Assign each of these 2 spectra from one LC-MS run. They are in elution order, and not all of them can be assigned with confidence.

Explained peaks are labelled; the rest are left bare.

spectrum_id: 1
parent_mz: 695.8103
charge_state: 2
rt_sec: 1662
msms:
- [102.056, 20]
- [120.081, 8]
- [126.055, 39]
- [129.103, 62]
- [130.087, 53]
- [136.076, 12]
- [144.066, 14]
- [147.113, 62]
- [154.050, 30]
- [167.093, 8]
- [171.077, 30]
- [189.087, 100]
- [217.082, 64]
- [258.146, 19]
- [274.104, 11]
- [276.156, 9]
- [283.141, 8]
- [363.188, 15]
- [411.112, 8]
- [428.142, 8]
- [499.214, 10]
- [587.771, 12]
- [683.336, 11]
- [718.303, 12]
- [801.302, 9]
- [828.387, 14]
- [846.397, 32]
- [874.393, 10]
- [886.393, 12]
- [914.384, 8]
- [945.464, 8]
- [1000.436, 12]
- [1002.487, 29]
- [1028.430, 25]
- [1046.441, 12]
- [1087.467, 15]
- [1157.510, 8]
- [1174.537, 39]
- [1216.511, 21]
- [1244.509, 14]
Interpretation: no peptide assigned
Measured neutral mass: 1389.606 Da

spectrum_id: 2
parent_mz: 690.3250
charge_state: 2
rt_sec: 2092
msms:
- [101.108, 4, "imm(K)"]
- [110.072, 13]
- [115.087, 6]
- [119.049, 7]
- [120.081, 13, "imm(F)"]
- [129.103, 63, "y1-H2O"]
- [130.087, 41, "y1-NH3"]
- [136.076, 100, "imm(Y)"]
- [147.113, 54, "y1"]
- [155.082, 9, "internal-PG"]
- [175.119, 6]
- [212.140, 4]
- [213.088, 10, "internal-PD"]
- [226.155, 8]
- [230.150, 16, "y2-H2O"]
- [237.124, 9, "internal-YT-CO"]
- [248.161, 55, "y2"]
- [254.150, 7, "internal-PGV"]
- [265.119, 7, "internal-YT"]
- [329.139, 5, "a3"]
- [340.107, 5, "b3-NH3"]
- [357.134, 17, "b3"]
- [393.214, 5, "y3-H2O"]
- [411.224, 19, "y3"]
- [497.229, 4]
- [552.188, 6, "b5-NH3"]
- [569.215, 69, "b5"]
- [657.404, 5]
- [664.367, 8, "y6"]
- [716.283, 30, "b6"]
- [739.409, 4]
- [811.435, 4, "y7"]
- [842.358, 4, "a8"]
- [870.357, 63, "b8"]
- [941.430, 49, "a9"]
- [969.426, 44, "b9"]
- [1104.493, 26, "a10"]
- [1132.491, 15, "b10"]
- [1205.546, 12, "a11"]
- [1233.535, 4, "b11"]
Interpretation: C[Pyro-carbamidomethyl]GRPDFPGVYTK (prob. 0.70)
Measured neutral mass: 1378.635 Da

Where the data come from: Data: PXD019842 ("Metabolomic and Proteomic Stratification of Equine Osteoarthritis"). Sample origin: Equus caballus. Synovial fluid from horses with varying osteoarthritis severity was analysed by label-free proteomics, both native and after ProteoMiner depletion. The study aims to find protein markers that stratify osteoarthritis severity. Sample conditions: material: synovial fluid; extract: native (no depletion). Proteolysis was carried out with trypsin. The measurements were made on Q Exactive.